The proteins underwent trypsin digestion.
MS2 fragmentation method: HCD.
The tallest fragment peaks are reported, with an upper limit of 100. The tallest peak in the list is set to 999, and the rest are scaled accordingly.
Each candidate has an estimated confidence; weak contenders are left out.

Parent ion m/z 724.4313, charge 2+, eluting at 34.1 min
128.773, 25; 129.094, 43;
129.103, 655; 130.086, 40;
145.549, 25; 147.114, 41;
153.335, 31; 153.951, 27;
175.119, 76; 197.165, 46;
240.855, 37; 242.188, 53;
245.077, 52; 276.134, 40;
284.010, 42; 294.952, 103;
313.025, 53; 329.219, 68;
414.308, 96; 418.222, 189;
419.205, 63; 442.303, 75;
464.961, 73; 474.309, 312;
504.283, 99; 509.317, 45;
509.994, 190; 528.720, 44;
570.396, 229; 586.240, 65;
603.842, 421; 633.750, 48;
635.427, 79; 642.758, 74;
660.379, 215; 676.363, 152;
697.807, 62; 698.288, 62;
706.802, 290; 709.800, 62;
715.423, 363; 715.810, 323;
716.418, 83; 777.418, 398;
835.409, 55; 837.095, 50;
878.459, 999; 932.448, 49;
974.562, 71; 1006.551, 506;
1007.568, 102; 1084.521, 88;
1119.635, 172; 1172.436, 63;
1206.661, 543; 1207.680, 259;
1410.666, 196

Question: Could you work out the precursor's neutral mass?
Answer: Subtract 1.00728 from the m/z and multiply the result by 2: 1446.848 Da.

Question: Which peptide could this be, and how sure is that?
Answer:
* KISLKTTSDLVSR (confidence 0.99)

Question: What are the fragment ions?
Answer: 175.119 (y1) | 474.309 (y4) | 676.363 (y6) | 777.418 (y7) | 878.459 (y8) | 1006.551 (y9) | 1119.635 (y10) | 1206.661 (y11) | 603.842 (y11²⁺) | 660.379 (y12²⁺) | 242.188 (b2) | 329.219 (b3) | 442.303 (b4) | 570.396 (b5) | 974.562 (b9) | 414.308 (a4) | 715.423 (prec-H2O²⁺)